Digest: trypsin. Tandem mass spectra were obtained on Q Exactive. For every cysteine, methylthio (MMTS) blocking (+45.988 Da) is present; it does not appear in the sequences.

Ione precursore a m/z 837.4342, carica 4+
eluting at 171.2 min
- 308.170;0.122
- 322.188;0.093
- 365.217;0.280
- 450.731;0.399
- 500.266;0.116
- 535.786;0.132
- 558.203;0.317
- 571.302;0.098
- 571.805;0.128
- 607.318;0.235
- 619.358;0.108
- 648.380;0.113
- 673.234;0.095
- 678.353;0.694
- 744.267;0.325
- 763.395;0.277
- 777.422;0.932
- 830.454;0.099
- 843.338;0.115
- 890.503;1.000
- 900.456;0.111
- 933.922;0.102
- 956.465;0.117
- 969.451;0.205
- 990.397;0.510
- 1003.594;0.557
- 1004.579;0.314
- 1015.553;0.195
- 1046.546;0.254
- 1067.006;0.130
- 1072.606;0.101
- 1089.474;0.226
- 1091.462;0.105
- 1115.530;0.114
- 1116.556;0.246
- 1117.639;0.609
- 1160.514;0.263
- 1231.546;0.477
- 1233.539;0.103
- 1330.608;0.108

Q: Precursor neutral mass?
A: The calculation (m/z − 1.00728) × 4 returns 3345.708 Da.

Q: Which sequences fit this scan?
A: ALDAVHAVLLNPPVAPTAEHVAAVFVADFCDK
Assignment confidence: probable, 90%

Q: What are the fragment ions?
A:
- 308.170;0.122 [int. AVH]
- 322.188;0.093 [n/a]
- 365.217;0.280 [int. PPVA]
- 450.731;0.399 [n/a]
- 500.266;0.116 [n/a]
- 535.786;0.132 [n/a]
- 558.203;0.317 [y4]
- 571.302;0.098 [n/a]
- 571.805;0.128 [n/a]
- 607.318;0.235 [b6]
- 619.358;0.108 [n/a]
- 648.380;0.113 [n/a]
- 673.234;0.095 [y5]
- 678.353;0.694 [b7]
- 744.267;0.325 [y6]
- 763.395;0.277 [n/a]
- 777.422;0.932 [b8]
- 830.454;0.099 [n/a]
- 843.338;0.115 [y7]
- 890.503;1.000 [b9]
- 900.456;0.111 [n/a]
- 933.922;0.102 [n/a]
- 956.465;0.117 [n/a]
- 969.451;0.205 [n/a]
- 990.397;0.510 [y8]
- 1003.594;0.557 [b10]
- 1004.579;0.314 [n/a]
- 1015.553;0.195 [n/a]
- 1046.546;0.254 [n/a]
- 1067.006;0.130 [y20^2]
- 1072.606;0.101 [n/a]
- 1089.474;0.226 [y9]
- 1091.462;0.105 [n/a]
- 1115.530;0.114 [y21^2]
- 1116.556;0.246 [n/a]
- 1117.639;0.609 [b11]
- 1160.514;0.263 [y10]
- 1231.546;0.477 [y11]
- 1233.539;0.103 [n/a]
- 1330.608;0.108 [y12]